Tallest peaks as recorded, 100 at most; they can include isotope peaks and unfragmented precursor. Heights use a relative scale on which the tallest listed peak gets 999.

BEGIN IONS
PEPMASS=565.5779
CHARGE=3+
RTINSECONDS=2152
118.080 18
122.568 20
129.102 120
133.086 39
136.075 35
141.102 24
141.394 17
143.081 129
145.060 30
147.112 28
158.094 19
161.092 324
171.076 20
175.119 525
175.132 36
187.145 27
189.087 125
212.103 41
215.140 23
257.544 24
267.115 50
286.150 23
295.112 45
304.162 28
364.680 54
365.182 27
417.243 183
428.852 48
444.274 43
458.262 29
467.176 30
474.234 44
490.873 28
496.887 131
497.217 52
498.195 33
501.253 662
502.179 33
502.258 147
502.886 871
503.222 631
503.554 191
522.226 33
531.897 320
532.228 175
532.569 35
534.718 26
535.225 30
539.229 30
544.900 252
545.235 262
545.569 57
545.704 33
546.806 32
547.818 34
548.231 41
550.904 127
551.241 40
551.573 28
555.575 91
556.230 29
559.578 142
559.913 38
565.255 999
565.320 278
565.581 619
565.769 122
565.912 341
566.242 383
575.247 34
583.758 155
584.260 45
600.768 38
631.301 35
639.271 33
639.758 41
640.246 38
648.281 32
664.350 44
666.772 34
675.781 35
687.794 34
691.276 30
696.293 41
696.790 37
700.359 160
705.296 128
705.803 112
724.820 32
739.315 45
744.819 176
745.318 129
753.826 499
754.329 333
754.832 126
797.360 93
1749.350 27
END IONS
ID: TSPNEGLSGNPADLER, carrying a calcium ion in place of two protons (+37.947 Da) at an undetermined site
Posterior probability: 0.90
Taxon: Mus musculus
Explained peaks:
y1-NH3 158.094
a2 161.092
b2-H2O 171.076
y1 175.119
b2 189.087
y2-H2O 286.150
y2 304.162
y3 417.243
y14 3+ 502.886
y14 3+ isotope 503.222
y14 3+ 2nd isotope 503.554
y15 3+ 531.897
y15 3+ isotope 532.228
p-H2O 3+ 559.578
p-H2O 3+ isotope 559.913
p 3+ 565.581
p 3+ isotope 565.912
p 3+ 2nd isotope 566.242
y12-H2O 2+ 639.271
y12-NH3 2+ 639.758
y12 2+ 648.281
y13-H2O 2+ 696.293
y13-H2O 2+ isotope 696.790
y6 700.359
y13 2+ 705.296
y13 2+ isotope 705.803
y14-H2O 2+ 744.819
y14-H2O 2+ isotope 745.318
y14 2+ 753.826
y14 2+ isotope 754.329
y14 2+ 2nd isotope 754.832

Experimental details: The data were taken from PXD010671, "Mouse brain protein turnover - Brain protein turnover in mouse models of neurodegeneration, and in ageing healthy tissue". Species sampled: Mus musculus. The sample: medium: heavy lysine (13C6-lysine) diet. The digestion used trypsin. Instrument: Q Exactive; fragmentation: HCD.